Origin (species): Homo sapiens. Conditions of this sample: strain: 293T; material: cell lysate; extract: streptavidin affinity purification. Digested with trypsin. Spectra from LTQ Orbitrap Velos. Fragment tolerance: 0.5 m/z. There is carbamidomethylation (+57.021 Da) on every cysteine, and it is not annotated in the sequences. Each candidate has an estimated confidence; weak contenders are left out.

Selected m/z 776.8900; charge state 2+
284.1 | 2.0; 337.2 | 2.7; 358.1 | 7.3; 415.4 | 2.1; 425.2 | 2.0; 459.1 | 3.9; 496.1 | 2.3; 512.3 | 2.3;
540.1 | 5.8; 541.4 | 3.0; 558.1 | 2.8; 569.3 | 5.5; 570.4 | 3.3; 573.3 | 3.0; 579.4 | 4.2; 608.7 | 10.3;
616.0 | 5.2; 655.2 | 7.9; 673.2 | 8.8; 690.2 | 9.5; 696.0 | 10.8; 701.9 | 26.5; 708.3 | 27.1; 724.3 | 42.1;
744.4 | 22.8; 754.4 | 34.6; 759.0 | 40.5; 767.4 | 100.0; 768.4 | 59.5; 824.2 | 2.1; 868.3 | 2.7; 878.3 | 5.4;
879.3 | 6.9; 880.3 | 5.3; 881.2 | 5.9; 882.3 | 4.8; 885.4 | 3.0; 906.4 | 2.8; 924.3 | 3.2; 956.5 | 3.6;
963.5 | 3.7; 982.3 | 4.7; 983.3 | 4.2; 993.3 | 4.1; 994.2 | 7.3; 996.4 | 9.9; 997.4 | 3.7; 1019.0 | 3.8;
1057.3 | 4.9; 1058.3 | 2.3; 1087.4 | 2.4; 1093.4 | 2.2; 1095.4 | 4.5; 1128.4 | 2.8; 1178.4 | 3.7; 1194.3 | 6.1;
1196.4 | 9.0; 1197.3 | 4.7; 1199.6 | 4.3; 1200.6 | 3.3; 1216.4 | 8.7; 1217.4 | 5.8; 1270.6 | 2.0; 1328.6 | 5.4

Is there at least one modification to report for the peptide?
Yes: a heavy SILAC label on R9 and a SILAC label on K13.

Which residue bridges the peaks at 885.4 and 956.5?
A residue mass of 71.0, that of alanine (A), matches the observed gap of 71.1.

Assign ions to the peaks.
337.2 [y2 +WK[Label:2H(4)]] | 885.4 [y6] | 956.5 [y7 +A] | 1328.6 [y11] | 708.3 [y12^2+ +S] | 425.2 [b4] | 496.1 [b5 +A] | 1087.4 [b10] | 1216.4 [b11 +E] | 608.7 [b11^2+] | 701.9 [b12^2+ +W] | 569.3 [a6] | 767.4 [parent-H2O^2+] | 1217.4 [b11 isotope]

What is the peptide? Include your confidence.
HSEAATAQR[Label:13C(6)]EEWK[Label:2H(4)] [0.99]

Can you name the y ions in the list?
y2, y6, y7, y11 and y12.

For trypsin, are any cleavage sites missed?
No site was missed.

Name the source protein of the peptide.
Heterogeneous nuclear ribonucleoprotein D0 (HNRNPD, Q14103), residues 86 to 98.